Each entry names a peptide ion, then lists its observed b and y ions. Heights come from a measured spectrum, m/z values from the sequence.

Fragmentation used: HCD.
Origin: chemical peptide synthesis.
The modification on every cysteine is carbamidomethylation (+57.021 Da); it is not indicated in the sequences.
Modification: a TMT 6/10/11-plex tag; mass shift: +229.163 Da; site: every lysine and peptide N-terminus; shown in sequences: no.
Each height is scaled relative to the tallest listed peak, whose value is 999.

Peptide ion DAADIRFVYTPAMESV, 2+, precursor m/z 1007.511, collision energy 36
118.09 60 y1
205.12 140 y2
334.16 20 y3
345.20 320 b1
416.23 120 b2
465.20 20 y4
487.27 110 b3
559.31 70 b8 2+
602.30 999 b4
633.29 140 y6
640.85 90 b9 2+
691.37 170 b10 2+
715.38 60 b5
734.34 30 y7
739.90 100 b11 2+
775.41 460 b12 2+
840.93 230 b13 2+
871.48 30 b6
905.46 330 b14 2+
948.97 80 b15 2+
1018.55 20 b7
1117.62 30 b8
1280.68 40 b9
1299.64 20 y11
1381.73 60 b10
1412.72 310 y12
1527.75 10 y13
1549.82 30 b12
1598.79 10 y14
1669.83 40 y15

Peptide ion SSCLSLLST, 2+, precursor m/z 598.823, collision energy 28
120.07 60 y1
207.10 210 y2
317.20 30 b1
320.18 50 y3
564.26 90 b3
677.35 120 b4
764.38 460 b5
877.47 999 b6
990.55 470 b7

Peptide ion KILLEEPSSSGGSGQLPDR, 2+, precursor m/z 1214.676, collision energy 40
175.12 529 y1
387.20 220 y3
500.28 90 y4
587.43 999 b1
628.34 30 y5
685.36 70 y6
700.51 420 b2
772.39 30 y7
813.60 440 b3
828.98 30 b12 2+
829.42 50 y8
886.44 70 y9
901.01 20 b14 2+
926.68 310 b4
965.04 30 b15 2+
973.47 70 y10
1055.72 360 b5
1060.50 60 y11
1147.53 50 y12
1184.77 290 b6
1244.59 699 y13
1373.63 150 y14
1502.67 100 y15
1615.76 80 y16
1728.84 60 y17
1841.92 40 y18

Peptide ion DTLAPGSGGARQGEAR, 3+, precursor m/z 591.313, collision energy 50
175.12 839 y1
246.16 979 y2
345.20 789 b1
375.20 40 y3
432.22 130 y4
446.24 999 b2
523.26 20 y11 2+
559.33 529 b3
571.79 50 y12 2+
607.31 30 y13 2+
630.37 280 b4
714.37 10 y15 2+
784.44 20 b6
988.49 20 y10
1142.57 10 y12

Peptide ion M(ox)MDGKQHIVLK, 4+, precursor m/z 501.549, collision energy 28
351.26 20 y4 2+
376.28 220 y1
419.79 60 y5 2+
434.89 999 b7 3+
460.97 260 y8 3+
472.59 689 b8 3+
489.36 619 y2
505.61 390 b9 3+
519.28 80 b5 2+
543.00 10 y10 3+
543.31 40 b10 3+
583.31 410 b6 2+
588.43 889 y3
623.27 90 b3
651.84 360 b7 2+
701.51 120 y4
708.38 20 b8 2+

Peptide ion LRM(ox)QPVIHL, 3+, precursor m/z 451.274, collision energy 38
132.10 128 y1
250.18 85 b2 2+
269.16 701 y2
323.70 64 b3 2+
343.25 64 b1
382.24 64 y3
387.73 383 b4 2+
436.25 276 b5 2+
485.79 999 b6 2+
499.36 21 b2
542.33 276 b7 2+
578.37 42 y5
970.57 64 b6

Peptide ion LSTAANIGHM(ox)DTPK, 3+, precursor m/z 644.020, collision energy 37
237.17 10 y2 2+
343.25 130 b1
376.28 270 y1
430.29 90 b2
473.33 999 y2
487.25 80 y6 2+
515.76 30 y7 2+
531.33 150 b3
547.81 170 b9 2+
572.31 20 y8 2+
574.38 490 y3
602.37 370 b4
621.33 20 b10 2+
673.41 440 b5
678.84 40 b11 2+
689.40 350 y4
787.45 919 b6
836.44 90 y5
900.54 260 b7
957.56 609 b8
973.50 20 y6
1030.52 20 y7

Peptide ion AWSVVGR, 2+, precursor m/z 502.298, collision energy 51
175.12 889 y1
232.14 230 y2
301.21 999 b1
331.21 150 y3
430.28 80 y4
487.29 709 b2
517.31 120 y5
574.32 809 b3
673.39 70 b4
703.39 50 y6

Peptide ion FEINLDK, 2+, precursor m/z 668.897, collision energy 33
376.28 999 y1
377.24 190 b1
491.30 160 y2
506.28 549 b2
604.39 130 y3
619.37 230 b3
718.43 280 y4
733.41 180 b4
831.51 250 y5
846.49 80 b5
960.56 120 y6
961.52 410 b6

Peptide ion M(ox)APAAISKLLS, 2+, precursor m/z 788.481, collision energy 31
377.21 420 b1
448.24 460 b2
545.30 20 b3
564.86 40 y9 2+
600.38 20 y10 2+
616.33 50 b4
622.88 230 b8 2+
679.42 539 b9 2+
687.37 70 b5
689.48 70 y4
735.96 999 b10 2+
776.51 190 y5
800.45 70 b6
887.49 20 b7
889.59 80 y6
960.63 70 y7
1031.67 20 y8
1128.72 460 y9
1199.76 200 y10
1357.83 80 b9

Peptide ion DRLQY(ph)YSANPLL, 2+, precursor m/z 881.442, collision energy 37
245.19 100 y2
342.24 180 y3
345.20 60 b1
456.28 20 y4
501.30 80 b2
574.77 130 b6 2+
614.38 30 b3
618.29 250 b7 2+
653.81 140 b8 2+
710.83 999 b9 2+
742.44 40 b4
759.35 120 b10 2+
815.90 10 b11 2+
985.47 30 b5
1148.53 30 b6
1235.57 30 b7
1261.59 10 y10
1306.60 40 b8
1420.65 260 b9

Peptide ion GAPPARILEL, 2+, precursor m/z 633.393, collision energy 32
132.10 20 y1
261.14 60 y2
287.19 210 b1
358.23 999 b2
374.23 40 y3
390.24 400 b6 2+
446.78 130 b7 2+
454.78 50 y8 2+
455.28 110 b3
503.32 270 b8 2+
567.85 959 b9 2+
623.37 90 b5
643.41 40 y5
811.50 60 y7
908.56 649 y8
979.59 80 y9

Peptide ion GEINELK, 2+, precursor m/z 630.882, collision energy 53
287.19 500 b1
376.28 250 y1
416.23 999 b2
489.36 90 y2
529.32 160 b3
618.40 20 y3
643.36 220 b4
732.45 20 y4
772.40 50 b5

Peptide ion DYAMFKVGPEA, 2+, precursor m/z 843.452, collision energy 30
316.15 170 y3
345.20 639 b1
373.17 70 y4
472.24 40 y5
508.26 180 b2
579.30 230 b3
607.84 849 b6 2+
657.37 999 b7 2+
685.88 719 b8 2+
710.34 220 b4
734.41 60 b9 2+
798.93 709 b10 2+
829.50 140 y6
857.41 160 b5
976.57 130 y7
1107.61 100 y8
1178.64 90 y9
1214.66 110 b6
1341.71 140 y10
1370.75 50 b8